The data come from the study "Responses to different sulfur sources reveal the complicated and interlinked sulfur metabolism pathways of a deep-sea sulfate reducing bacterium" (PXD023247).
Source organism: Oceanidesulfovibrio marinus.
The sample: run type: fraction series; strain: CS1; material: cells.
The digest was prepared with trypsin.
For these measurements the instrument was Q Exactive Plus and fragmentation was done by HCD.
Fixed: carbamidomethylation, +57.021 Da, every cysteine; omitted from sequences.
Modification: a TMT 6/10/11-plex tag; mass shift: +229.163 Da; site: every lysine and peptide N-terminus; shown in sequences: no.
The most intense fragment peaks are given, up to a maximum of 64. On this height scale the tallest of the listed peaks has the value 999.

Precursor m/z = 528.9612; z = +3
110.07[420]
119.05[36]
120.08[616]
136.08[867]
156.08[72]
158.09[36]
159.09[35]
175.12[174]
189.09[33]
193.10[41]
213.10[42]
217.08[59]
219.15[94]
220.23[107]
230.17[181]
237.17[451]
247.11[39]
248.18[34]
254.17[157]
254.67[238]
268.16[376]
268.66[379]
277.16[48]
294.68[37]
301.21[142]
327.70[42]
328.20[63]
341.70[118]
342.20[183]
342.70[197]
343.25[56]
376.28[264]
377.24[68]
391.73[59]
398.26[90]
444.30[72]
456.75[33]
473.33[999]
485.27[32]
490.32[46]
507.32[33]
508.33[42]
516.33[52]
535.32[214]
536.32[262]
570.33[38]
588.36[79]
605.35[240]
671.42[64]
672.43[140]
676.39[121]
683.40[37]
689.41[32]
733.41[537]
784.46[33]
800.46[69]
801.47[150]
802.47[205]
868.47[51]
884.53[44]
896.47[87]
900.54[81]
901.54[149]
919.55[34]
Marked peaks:
mz,ion
376.28,y1 +K
473.33,y2 +P
237.17,y2²⁺
588.36,y3 +D
294.68,y3²⁺
689.41,y4 +T
377.24,b1 +F
490.32,b2 +L
605.35,b3 +D
676.39,b4 +A
733.41,b5 +G
896.47,b6 +Y
868.47,a6
189.09,int. TD-CO
217.08,int. TD
120.08,F immonium
136.08,Y immonium
230.17,intact tag
Call: FLDAGYTDPK
Match confidence: confident, 99%
Molecular formula: C68[13C]8H115N13[15N]2O21; Monoisotopic mass: 1583.8601 Da; Error: +1.1 ppm; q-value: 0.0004; Neutral mass: 1583.862 Da